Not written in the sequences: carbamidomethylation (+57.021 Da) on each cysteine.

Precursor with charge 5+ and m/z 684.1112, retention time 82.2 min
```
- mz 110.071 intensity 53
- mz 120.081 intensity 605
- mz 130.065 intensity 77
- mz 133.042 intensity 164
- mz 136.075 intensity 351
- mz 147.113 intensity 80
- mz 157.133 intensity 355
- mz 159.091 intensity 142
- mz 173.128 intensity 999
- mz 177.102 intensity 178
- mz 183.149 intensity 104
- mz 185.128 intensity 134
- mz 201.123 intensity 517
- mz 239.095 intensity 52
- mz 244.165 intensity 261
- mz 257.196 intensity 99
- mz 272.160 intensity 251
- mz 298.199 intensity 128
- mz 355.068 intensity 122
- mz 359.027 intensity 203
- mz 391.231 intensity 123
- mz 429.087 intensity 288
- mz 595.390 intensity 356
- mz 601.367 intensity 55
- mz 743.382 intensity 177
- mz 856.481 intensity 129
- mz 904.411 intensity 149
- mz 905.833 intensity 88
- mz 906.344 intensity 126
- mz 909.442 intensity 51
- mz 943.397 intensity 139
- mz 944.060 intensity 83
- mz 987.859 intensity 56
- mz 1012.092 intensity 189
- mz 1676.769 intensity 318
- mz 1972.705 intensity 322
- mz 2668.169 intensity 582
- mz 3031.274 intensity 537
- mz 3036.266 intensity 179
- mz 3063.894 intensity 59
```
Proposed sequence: SLAIGFCPSHDGGYFMYDCQEKDHPLFPK - probable, 90%
Modifications: only the fixed ones | Elemental formula: C154H218N38O45S3 | Theoretical neutral mass: 3415.5100 Da | Intensity explained: 58% | Taxon: Drosophila melanogaster | Measured neutral mass: 3415.520 Da | Order not fixed by the main ion series: S1-L2, I4-F6, P8-F15, Y17-H24, P25-L26
Peak identities:
```
- mz 110.071 intensity 53 = Imm-H
- mz 120.081 intensity 605 = Imm-F
- mz 130.065 intensity 77 = none
- mz 133.042 intensity 164 = Imm-C(cam)
- mz 136.075 intensity 351 = Imm-Y
- mz 147.113 intensity 80 = y1
- mz 157.133 intensity 355 = int(LA-CO)
- mz 159.091 intensity 142 = none
- mz 173.128 intensity 999 = a2
- mz 177.102 intensity 178 = none
- mz 183.149 intensity 104 = none
- mz 185.128 intensity 134 = int(LA)
- mz 201.123 intensity 517 = b2
- mz 239.095 intensity 52 = none
- mz 244.165 intensity 261 = y2
- mz 257.196 intensity 99 = none
- mz 272.160 intensity 251 = b3
- mz 298.199 intensity 128 = none
- mz 355.068 intensity 122 = none
- mz 359.027 intensity 203 = none
- mz 391.231 intensity 123 = y3
- mz 429.087 intensity 288 = none
- mz 595.390 intensity 356 = none
- mz 601.367 intensity 55 = y5
- mz 743.382 intensity 177 = none
- mz 856.481 intensity 129 = none
- mz 904.411 intensity 149 = y14^2
- mz 905.833 intensity 88 = none
- mz 906.344 intensity 126 = none
- mz 909.442 intensity 51 = none
- mz 943.397 intensity 139 = y23^3
- mz 944.060 intensity 83 = none
- mz 987.859 intensity 56 = none
- mz 1012.092 intensity 189 = none
- mz 1676.769 intensity 318 = y13
- mz 1972.705 intensity 322 = none
- mz 2668.169 intensity 582 = y22
- mz 3031.274 intensity 537 = none
- mz 3036.266 intensity 179 = none
- mz 3063.894 intensity 59 = none
```

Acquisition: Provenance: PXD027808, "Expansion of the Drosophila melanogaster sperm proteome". The sample comes from Drosophila melanogaster. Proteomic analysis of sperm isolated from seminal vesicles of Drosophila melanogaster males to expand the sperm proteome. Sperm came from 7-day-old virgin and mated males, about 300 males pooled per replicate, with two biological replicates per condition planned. Conditions of this sample: strain: w1118; material: sperm from seminal vesicles; time: 7 days old; medium: cornmeal medium. Protease used: trypsin. Source instrument: Q Exactive.